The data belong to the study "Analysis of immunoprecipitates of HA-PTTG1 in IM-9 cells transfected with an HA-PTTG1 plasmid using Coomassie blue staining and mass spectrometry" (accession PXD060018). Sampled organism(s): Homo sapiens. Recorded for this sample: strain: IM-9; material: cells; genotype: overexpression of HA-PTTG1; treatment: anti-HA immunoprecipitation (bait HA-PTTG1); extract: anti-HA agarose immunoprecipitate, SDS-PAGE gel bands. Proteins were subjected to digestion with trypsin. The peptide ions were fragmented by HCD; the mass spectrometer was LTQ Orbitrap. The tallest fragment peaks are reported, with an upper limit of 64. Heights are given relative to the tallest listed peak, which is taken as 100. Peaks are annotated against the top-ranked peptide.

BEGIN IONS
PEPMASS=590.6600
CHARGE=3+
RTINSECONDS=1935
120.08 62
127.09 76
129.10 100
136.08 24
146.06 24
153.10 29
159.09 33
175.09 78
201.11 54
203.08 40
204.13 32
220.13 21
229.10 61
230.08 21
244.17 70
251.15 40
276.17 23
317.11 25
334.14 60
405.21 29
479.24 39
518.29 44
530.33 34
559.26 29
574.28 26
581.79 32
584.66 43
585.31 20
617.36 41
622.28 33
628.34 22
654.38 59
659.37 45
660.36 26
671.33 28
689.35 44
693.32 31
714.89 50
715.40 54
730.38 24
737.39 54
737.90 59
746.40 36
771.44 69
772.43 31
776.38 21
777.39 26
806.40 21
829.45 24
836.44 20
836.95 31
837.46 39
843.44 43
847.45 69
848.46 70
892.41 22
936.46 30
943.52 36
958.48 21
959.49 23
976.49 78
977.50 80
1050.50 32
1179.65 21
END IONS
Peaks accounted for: {"y2 +PK": 244.17, "y5 +TGK": 530.33, "y6 +E": 659.37, "y12++": 714.89, "y13++ +I": 771.44, "y14++ +M": 836.95, "b2 +PM": 229.10, "b4 +IH": 479.24, "b11++": 671.33, "y1-H2O": 129.10, "a2": 201.11, "precursor-H2O+++": 584.66, "imm Y": 136.08, "y12++ isotope": 715.40, "y14++ isotope": 837.46}
What it could be:
* PMIHIYLDKETGKPK	0.99
Backbone bonds with an ion: 8 of 14
Taxon: Homo sapiens
Neutral mass: 1768.958 Da
Termini: one end was not made by the enzyme
Order not fixed by the main ion series: I5-K9, G12-K13, P14-K15